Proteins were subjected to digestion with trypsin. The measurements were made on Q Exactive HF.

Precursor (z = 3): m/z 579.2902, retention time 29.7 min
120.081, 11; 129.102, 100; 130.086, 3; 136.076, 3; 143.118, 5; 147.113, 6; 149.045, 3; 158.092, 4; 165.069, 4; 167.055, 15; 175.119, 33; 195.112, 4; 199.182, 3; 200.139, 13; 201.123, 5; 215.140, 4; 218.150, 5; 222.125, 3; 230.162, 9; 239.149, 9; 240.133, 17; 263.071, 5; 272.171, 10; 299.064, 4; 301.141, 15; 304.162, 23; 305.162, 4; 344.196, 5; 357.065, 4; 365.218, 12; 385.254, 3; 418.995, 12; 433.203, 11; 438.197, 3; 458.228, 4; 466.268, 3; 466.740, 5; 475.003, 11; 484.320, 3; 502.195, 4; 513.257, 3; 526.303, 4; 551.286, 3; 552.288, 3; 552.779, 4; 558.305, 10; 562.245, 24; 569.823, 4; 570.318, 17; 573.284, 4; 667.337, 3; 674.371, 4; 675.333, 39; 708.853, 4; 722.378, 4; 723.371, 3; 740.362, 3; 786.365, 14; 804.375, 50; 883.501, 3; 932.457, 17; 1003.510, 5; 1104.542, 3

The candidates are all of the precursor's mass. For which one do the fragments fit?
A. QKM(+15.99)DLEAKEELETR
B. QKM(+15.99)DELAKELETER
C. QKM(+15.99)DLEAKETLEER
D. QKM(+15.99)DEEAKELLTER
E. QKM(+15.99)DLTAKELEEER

Choice E (QKM(+15.99)DLTAKELEEER). Matches among the b and y ions: 4 for A, 3 for B, 6 for C, 3 for D and 12 for E.

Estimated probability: 99%
Fragment ions: 120.081 = b2-H2O²⁺; 158.092 = y1-NH3; 175.119 = y1; 200.139 = AK internal; 215.140 = LT internal; 239.149 = b2-H2O; 240.133 = b2-NH3; 263.071 = M(+15.99)D internal; 304.162 = y2; 433.203 = y3; 458.228 = b8-NH3²⁺; 466.740 = b8²⁺; 502.195 = b4-NH3; 552.779 = y9²⁺; 562.245 = y4; 573.284 = precursor-H2O³⁺; 675.333 = y5; 740.362 = y12²⁺; 786.365 = y6-H2O; 804.375 = y6; 932.457 = y7; 1003.510 = y8; 1104.542 = y9